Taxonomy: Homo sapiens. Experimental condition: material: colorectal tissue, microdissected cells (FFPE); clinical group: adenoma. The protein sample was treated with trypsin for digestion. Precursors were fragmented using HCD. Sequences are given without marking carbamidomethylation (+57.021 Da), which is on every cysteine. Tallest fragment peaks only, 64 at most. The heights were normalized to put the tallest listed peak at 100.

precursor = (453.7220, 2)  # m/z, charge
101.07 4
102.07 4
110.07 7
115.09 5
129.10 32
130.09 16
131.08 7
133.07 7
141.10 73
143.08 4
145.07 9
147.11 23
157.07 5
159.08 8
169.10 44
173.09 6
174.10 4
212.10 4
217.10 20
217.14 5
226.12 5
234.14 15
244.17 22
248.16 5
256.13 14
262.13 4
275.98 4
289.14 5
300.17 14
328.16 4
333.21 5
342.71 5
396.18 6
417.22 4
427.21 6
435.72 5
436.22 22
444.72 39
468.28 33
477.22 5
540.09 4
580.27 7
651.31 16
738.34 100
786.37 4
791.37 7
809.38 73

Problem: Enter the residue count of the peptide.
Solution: The peptide is 9 residues long.

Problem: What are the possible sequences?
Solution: PASASCVSK
Confidence: very high

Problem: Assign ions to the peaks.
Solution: 129.10 = y1-H2O | 130.09 = y1-NH3 | 131.08 = int AS-CO | 141.10 = a2 | 147.11 = y1 | 159.08 = int AS | 169.10 = b2 | 234.14 = y2 | 256.13 = b3 | 333.21 = y3 | 396.18 = b5-H2O | 580.27 = y5 | 651.31 = y6 | 738.34 = y7 | 791.37 = y8-H2O | 809.38 = y8

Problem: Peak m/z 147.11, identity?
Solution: You are looking at y1 at m/z 147.11, which corresponds to the last residue (K), charge 1+.

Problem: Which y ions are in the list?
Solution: y1, y2, y3, y5, y6, y7 and y8.

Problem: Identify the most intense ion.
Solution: The signal at m/z 738.34 is annotated y7: the last 7 residues (SASCVSK), charge 1+.

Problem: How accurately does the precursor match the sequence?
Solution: The m/z should be 453.7211 in theory, so the error is +2.0 ppm.